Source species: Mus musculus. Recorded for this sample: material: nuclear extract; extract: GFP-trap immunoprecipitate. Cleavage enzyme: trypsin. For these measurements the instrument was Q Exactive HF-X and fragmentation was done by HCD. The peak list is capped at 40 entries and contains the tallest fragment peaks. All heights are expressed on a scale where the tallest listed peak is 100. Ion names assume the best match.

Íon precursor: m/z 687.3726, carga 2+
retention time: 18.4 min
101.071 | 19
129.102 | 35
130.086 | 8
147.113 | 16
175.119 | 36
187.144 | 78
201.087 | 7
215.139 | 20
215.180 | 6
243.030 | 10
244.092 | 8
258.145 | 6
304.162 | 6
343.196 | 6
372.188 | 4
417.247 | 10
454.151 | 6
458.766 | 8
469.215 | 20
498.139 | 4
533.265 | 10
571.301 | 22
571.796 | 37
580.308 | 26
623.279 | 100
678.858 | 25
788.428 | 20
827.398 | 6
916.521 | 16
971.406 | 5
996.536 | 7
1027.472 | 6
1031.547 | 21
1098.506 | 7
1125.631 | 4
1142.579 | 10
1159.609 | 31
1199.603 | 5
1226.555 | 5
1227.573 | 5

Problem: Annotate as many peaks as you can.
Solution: 187.144 -> a2; 571.796 -> y9-NH3++; 175.119 -> y1; 1159.609 -> y9; 580.308 -> y9++; 678.858 -> p-NH3++; 571.301 -> y9-H2O++; 1031.547 -> y8; 788.428 -> y6; 215.139 -> b2; 101.071 -> Q immonium; 916.521 -> y7; 417.247 -> y3; 1142.579 -> y9-NH3; 244.092 -> internal QD; 458.766 -> y7++; 343.196 -> b3; 258.145 -> internal KE; 304.162 -> y2; 372.188 -> internal QDK

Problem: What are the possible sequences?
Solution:
1) TIQDKNKEIER (confidence 0.99)

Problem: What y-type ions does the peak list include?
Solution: y1, y2, y3, y6, y7, y8 and y9.

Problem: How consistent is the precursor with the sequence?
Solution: theoretical_mz=687.3728; error=-0.3 ppm.

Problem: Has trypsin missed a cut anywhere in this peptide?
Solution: After K5 and K7; 2 in total.

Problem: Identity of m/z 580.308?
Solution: m/z 580.308 represents y9++, namely the last 9 residues (QDKNKEIER), charge 2+.